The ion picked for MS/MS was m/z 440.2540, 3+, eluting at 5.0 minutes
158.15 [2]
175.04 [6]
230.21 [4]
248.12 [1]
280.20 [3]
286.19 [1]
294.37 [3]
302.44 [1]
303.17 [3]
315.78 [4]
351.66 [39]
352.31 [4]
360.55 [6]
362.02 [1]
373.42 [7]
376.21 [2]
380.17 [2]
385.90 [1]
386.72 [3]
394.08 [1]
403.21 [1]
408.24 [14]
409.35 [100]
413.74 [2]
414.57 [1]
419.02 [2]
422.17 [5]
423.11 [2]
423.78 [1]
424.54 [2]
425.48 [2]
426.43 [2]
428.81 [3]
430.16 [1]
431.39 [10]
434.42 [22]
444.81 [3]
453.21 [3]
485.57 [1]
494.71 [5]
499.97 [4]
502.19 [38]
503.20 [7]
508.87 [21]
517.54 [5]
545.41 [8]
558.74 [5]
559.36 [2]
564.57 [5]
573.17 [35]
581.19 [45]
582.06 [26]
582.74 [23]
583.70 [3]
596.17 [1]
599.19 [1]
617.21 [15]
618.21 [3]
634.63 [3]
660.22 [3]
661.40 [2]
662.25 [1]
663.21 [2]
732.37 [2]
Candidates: {"[TMT6plex]-K[TMT6plex]DDAQQR": "firm, 99%"}
Mods: a TMT 6/10/11-plex tag on the N-terminus and a TMT 6/10/11-plex tag on K1; Theoretical neutral mass: 1317.7407 Da; Bonds covered: 5 of 6; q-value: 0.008; Neutral mass: 1317.740 Da; Residues whose order the peaks leave open: K1-D2
Fragment ions:
175.04	y1
303.17	y2
351.66	b2++
409.35	b3++
431.39	y3
434.42	prec-H2O+++
444.81	b4++
502.19	y4
503.20	y4 13C
508.87	b5++
573.17	b6++
617.21	y5
618.21	y5 13C

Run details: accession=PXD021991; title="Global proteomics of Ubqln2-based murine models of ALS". The study covers Homo sapiens and Mus musculus. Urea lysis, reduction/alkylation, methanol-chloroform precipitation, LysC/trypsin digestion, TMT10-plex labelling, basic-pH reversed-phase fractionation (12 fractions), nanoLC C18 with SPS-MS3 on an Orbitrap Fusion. Conditions of this sample: material: hippocampus; tmt channels: Ubqln2 knockout and wild type littermates mixed; method: TMT10-plex SPS-MS3, Orbitrap Fusion; fraction: 2. Cleavage enzyme: trypsin. Ions fragmented via CID. Expect fragment mass errors of up to 0.5 m/z.